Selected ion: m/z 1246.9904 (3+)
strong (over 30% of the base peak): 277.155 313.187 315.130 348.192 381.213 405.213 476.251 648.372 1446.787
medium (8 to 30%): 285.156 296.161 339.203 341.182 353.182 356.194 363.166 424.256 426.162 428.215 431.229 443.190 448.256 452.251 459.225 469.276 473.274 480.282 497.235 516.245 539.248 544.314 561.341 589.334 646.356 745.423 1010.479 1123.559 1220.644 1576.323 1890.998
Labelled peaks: 381.213 y3 +YAK; 480.282 y4 +V; 1010.479 y9; 1123.559 y10 +L; 1446.787 y13 +PLL; 277.155 b2 +YL; 405.213 b3 +Q; 476.251 b4 +A; 589.334 b5 +L; 646.356 b6 +G; 745.423 b7 +V; 296.161 y5-H2O++; 497.235 y9-NH3++; 459.225 b4-NH3; 448.256 a4; 561.341 a5; 285.156 int. GVQ; 313.187 int. LQA; 315.130 int. QAD; 356.194 int. GVQA; 428.215 int. ADQI; 443.190 int. QADQ
Peptide candidates:
- YLQALGVQADQISIVSYGEEKPLLLGQSEEVYAK (prob. 0.90)
Mods: none | Molecular formula: C169H268N40O55 | Calculated mass: 3737.9404 Da | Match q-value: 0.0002 | Protein match: Peptidoglycan-associated lipoprotein (pal, A0A289GBN4) | Observed mass: 3737.949 Da | Order taken from the database: Y1-L2, Q8-K21, P22-L24, G26-E30, Y32-K34

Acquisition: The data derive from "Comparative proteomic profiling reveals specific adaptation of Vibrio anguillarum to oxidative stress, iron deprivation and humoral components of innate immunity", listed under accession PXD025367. organism=Vibrio anguillarum. Peptides were produced with trypsin as the protease. Peptides were fragmented with HCD and the spectra were recorded on Q Exactive.